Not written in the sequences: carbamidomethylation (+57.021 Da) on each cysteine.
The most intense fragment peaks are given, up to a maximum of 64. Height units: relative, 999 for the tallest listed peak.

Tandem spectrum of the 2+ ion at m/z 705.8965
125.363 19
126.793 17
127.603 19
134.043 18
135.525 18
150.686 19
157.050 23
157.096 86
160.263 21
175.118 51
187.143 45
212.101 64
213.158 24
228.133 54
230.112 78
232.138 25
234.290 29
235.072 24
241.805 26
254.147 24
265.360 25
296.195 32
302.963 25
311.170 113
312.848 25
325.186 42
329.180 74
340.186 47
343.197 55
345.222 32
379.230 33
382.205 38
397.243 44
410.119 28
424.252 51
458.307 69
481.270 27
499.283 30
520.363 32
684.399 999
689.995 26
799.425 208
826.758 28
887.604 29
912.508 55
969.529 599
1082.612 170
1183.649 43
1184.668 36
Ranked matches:
* VGATLGIDPELLGR | almost certain, 99%
Molecular formula: C62H107N17O20
Calculated monoisotopic mass: 1409.7878 Da
Explained intensity: 79%
Source protein: GMP synthase [glutamine-hydrolyzing] (guaA, A5FHB4)
Residues: 371-384
Organism: Flavobacterium johnsoniae
Order taken from the database: V1-G2, P9-E10
Ions assigned:
125.363 19 ?
126.793 17 ?
127.603 19 ?
134.043 18 ?
135.525 18 ?
150.686 19 ?
157.050 23 ?
157.096 86 b2
160.263 21 ?
175.118 51 y1
187.143 45 ?
212.101 64 internal-GAT-18
213.158 24 ?
228.133 54 b3
230.112 78 internal-GAT
232.138 25 y2
234.290 29 ?
235.072 24 ?
241.805 26 ?
254.147 24 ?
265.360 25 ?
296.195 32 ?
302.963 25 ?
311.170 113 b4-18
312.848 25 ?
325.186 42 ?
329.180 74 b4
340.186 47 internal-PEL
343.197 55 internal-GATL
345.222 32 y3
379.230 33 ?
382.205 38 ?
397.243 44 ?
410.119 28 ?
424.252 51 b5-18
458.307 69 y4
481.270 27 b6-18
499.283 30 b6
520.363 32 ?
684.399 999 y6
689.995 26 ?
799.425 208 y7
826.758 28 ?
887.604 29 ?
912.508 55 y8
969.529 599 y9
1082.612 170 y10
1183.649 43 y11
1184.668 36 ?

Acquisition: Sample from Flavobacterium johnsoniae UW101. Experimental condition: strain: UW101; material: soluble fraction; extract: SDS-PAGE gel bands, trypsin digest. The enzyme used for digestion was trypsin. Mass spectrometer: Orbitrap Fusion Lumos.